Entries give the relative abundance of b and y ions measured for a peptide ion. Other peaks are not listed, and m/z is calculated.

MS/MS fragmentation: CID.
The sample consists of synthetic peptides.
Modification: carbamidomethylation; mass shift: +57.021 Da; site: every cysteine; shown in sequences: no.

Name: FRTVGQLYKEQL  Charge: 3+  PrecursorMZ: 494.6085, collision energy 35
203.116 6 b3^2+
252.650 10 b4^2+
259.153 7 y4^2+
260.160 18 y2
281.161 9 b5^2+
304.177 19 b2
340.684 195 y5^2+
345.190 362 b6^2+
389.203 119 y3
397.226 277 y6^2+
401.732 904 b7^2+
405.224 22 b3
461.256 66 y7^2+
483.264 697 b8^2+
489.766 17 y8^2+
504.293 78 b4
517.298 189 y4
547.311 44 b9^2+
561.314 75 b5
611.833 145 b10^2+
667.875 158 y11^2+
675.862 999 b11^2+
680.361 794 y5
689.373 320 b6
793.445 263 y6
802.457 137 b7
921.504 1 y7
965.520 28 b8
978.525 1 y8
1093.615 1 b9

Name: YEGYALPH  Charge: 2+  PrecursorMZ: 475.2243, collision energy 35
156.077 22 y1
219.129 1 y4^2+
253.130 86 y2
293.113 488 b2
300.661 3 y5^2+
329.171 3 y6^2+
350.135 61 b3
366.214 60 y3
393.693 3 y7^2+
437.251 192 y4
513.198 63 b4
584.235 34 b5
600.314 45 y5
657.336 999 y6
697.319 30 b6
786.378 36 y7
794.372 8 b7

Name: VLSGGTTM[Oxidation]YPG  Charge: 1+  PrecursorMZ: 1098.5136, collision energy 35
336.155 6 y3
357.213 1 b4
414.235 2 b5
483.191 22 y4
515.282 34 b6
584.238 34 y5
616.330 30 b7
685.286 12 y6
742.308 18 y7
763.365 159 b8
799.329 87 y8
886.361 195 y9
926.429 999 b9
999.445 12 y10
1023.482 32 b10

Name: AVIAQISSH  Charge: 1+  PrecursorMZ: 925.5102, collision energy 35
284.197 130 b3
330.141 280 y3
355.234 263 b4
443.225 585 y4
483.293 599 b5
571.283 210 y5
596.377 999 b6
642.321 820 y6
683.409 392 b7
755.405 601 y7
770.441 315 b8
854.473 31 y8

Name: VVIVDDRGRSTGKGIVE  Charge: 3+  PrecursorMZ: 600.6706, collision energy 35
199.144 73 b2
247.129 53 y2
273.168 4 y5^2+
312.228 97 b3
352.203 6 y7^2+
360.213 46 y3
399.229 22 b7^2+
411.297 57 b4
417.234 9 y4
502.280 124 y10^2+
505.791 77 b9^2+
526.324 113 b5
545.329 69 y5
549.307 52 b10^2+
580.331 449 y11^2+
602.351 5 y6
637.844 631 y12^2+
641.350 83 b6
692.389 59 b13^2+
695.358 430 y13^2+
703.398 43 y7
720.900 37 b14^2+
744.892 140 y14^2+
777.442 445 b15^2+
790.430 44 y8
797.452 26 b7
801.434 748 y15^2+
826.976 999 b16^2+
850.968 110 y16^2+
854.473 16 b8
946.532 5 y9
1003.553 9 y10
1010.574 10 b9
1383.770 3 b13

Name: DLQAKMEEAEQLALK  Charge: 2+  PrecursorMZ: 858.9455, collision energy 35
260.197 24 y2
331.234 63 y3
357.177 95 b3
386.732 1 y7^2+
428.214 190 b4
444.318 49 y4
473.221 2 b8^2+
508.740 7 b9^2+
556.309 66 b5
572.377 123 y5
573.261 50 b10^2+
581.295 8 y10^2+
637.290 89 b11^2+
645.342 111 y11^2+
680.861 96 y12^2+
687.349 176 b6
693.832 90 b12^2+
701.419 135 y6
729.351 73 b13^2+
744.890 117 y13^2+
772.456 234 y7
785.893 21 b14^2+
801.432 499 y14^2+
816.392 133 b7
901.499 250 y8
945.435 111 b8
1016.472 90 b9
1030.542 523 y9
1145.514 89 b10
1161.582 999 y10
1273.573 86 b11
1289.677 286 y11
1360.714 213 y12
1386.657 85 b12
1457.694 134 b13
1488.773 12 y13
1570.778 92 b14

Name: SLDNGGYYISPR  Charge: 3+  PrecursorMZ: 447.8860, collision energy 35
175.119 16 y1
180.106 1 y3^2+
201.123 173 b2
272.172 16 y2
316.150 29 b3
318.179 46 y5^2+
359.204 56 y3
399.711 27 y6^2+
430.193 103 b4
456.732 10 y8^2+
472.288 162 y4
487.215 14 b5
513.754 62 y9^2+
544.236 57 b6
571.267 999 y10^2+
627.809 7 y11^2+
635.351 94 y5
707.299 93 b7
798.414 11 y6
855.436 4 y7
870.363 22 b8
912.457 10 y8

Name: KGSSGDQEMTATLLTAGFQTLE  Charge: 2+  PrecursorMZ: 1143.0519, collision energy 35
360.188 7 b4
362.192 8 y3
417.209 13 b5
490.251 68 y4
532.236 44 b6
597.259 11 b12^2+
637.319 29 y5
660.295 29 b7
694.341 78 y6
710.343 13 b14^2+
760.867 24 b15^2+
765.378 157 y7
789.337 70 b8
796.385 34 b16^2+
824.896 67 b17^2+
866.425 433 y8
898.430 62 b18^2+
920.378 218 b9
962.459 91 b19^2+
979.509 391 y9
1012.983 215 b20^2+
1021.425 218 b10
1069.525 319 b21^2+
1092.463 505 b11
1092.594 505 y10
1193.510 356 b12
1193.641 356 y11
1264.678 70 y12
1306.594 700 b13
1365.726 77 y13
1419.678 999 b14
1496.766 24 y14
1520.726 412 b15
1591.763 669 b16
1625.809 12 y15
1648.785 86 b17
1753.868 24 y16
1795.853 176 b18
1868.895 12 y17
1923.912 40 b19
1925.916 10 y18

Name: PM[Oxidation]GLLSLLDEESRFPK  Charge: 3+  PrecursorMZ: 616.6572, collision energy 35
196.121 1 y3^2+
244.166 33 y2
245.095 57 b2
274.171 3 y4^2+
302.117 18 b3
317.687 26 y5^2+
382.208 14 y6^2+
391.234 23 y3
415.201 24 b4
446.730 81 y7^2+
504.243 46 y8^2+
528.285 29 b5
547.335 15 y4
560.785 54 y9^2+
634.367 50 y5
660.843 88 y11^2+
717.385 155 y12^2+
728.401 59 b7
729.369 101 b13^2+
763.410 42 y6
773.927 56 y13^2+
802.438 999 y14^2+
802.903 999 b14^2+
841.485 19 b8
851.429 7 b15^2+
875.956 322 y15^2+
892.452 58 y7
956.512 52 b9
1007.479 71 y8
1085.555 9 b10
1120.563 15 y9
1214.597 7 b11
1233.647 4 y10
1301.629 1 b12
1320.679 4 y11
1433.763 2 y12

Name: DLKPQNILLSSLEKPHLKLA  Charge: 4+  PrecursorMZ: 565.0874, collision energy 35
179.110 1 b3^2+
203.139 17 y2
226.815 12 y6^3+
229.118 47 b2
291.192 4 y5^2+
312.527 7 y8^3+
331.234 34 y3
348.687 42 b6^2+
350.222 4 y9^3+
357.213 23 b3
379.233 20 y10^3+
403.766 50 y7^2+
405.229 120 b7^2+
408.243 54 y11^3+
444.318 24 y4
445.938 120 y12^3+
454.266 21 b4
461.771 101 b8^2+
468.287 79 y8^2+
483.633 105 y13^3+
518.313 55 b9^2+
521.327 74 y14^3+
524.829 156 y9^2+
527.307 51 b14^3+
559.342 9 y15^3+
559.658 2 b15^3+
568.345 16 y10^2+
581.377 25 y5
582.325 36 b5
605.344 17 b16^3+
605.346 17 b11^2+
611.861 850 y11^2+
634.379 211 y17^3+
643.039 20 b17^3+
661.888 8 b12^2+
668.403 999 y12^2+
677.077 125 y18^3+
678.430 53 y6
685.737 6 b18^3+
696.367 264 b6
714.772 11 y19^3+
724.945 713 y13^2+
726.409 140 b13^2+
781.487 38 y14^2+
790.456 17 b14^2+
806.525 19 y7
809.452 226 b7
838.983 10 b15^2+
902.538 10 y16^2+
907.512 11 b16^2+
922.536 119 b8
935.567 13 y8
951.065 3 y17^2+
1035.620 6 b9
1048.651 1 y9
1084.644 1 b19^2+
1122.652 1 b10
1135.683 1 y10
1209.684 1 b11
1222.715 1 y11
1451.810 1 b13